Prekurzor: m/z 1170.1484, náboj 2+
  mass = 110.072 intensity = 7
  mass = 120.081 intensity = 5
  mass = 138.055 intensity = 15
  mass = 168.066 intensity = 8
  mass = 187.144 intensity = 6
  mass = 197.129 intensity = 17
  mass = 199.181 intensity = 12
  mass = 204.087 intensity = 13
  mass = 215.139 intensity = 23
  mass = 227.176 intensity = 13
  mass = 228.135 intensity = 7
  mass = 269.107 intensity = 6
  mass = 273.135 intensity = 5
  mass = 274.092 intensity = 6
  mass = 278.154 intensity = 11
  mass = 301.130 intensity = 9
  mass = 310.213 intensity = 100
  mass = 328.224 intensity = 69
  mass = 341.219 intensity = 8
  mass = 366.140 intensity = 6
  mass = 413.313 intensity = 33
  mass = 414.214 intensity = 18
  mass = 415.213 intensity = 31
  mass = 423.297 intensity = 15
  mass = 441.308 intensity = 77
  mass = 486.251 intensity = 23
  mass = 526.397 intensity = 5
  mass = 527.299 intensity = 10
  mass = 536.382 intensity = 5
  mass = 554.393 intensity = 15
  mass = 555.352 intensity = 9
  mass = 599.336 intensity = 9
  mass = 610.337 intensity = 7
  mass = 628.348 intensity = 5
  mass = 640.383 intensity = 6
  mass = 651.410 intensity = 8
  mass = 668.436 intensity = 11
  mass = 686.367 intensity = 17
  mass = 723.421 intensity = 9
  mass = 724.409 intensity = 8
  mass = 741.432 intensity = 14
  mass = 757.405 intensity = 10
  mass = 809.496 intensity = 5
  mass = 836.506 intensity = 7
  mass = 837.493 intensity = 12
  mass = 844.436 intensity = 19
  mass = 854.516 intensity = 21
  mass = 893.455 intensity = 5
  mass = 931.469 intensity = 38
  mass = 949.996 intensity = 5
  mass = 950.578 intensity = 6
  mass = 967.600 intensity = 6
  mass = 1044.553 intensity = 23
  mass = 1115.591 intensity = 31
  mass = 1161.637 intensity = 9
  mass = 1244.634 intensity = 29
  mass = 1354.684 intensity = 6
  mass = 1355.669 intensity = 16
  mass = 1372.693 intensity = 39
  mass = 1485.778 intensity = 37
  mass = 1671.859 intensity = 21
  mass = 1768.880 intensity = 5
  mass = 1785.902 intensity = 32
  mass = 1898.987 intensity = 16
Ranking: {"ITLIINWLQEALSSASLAHMK": 0.99}
Formula: C106H175N27O30S; Calculated mass: 2338.2719 Da; Taxon: Homo sapiens; Residues the ladder does not order: I1-T2, M20-K21
Ions assigned:
imm H 110.07
a2 187.14
b2-H2O 197.13
internal LI-CO 199.18
b2 215.14
internal LI 227.18
internal IN 228.14
internal HM 269.11
internal NW-CO 273.14
y2 278.15
internal NW 301.13
b3-H2O 310.21
b3 328.22
internal IIN 341.22
a4 413.31
internal INW 414.21
y3 415.21
b4-H2O 423.30
b4 441.31
y4 486.25
a5 526.40
internal IINW 527.30
b5-H2O 536.38
b5 554.39
y5 599.34
b6-NH3 651.41
b6 668.44
y6 686.37
y7 757.41
b7-H2O 836.51
b7-NH3 837.49
y8 844.44
b7 854.52
y16^2 893.46
y9 931.47
y17^2 950.00
b8-NH3 950.58
b8 967.60
y10 1044.55
y11 1115.59
precursor-NH3^2 1161.64
y12 1244.63
y13-H2O 1354.68
y13-NH3 1355.67
y13 1372.69
y14 1485.78
y15 1671.86
y16-NH3 1768.88
y16 1785.90
y17 1898.99

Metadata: The sample is from Homo sapiens. Conditions of this sample: material: blood plasma. The protease used was trypsin. The fragments were produced by HCD.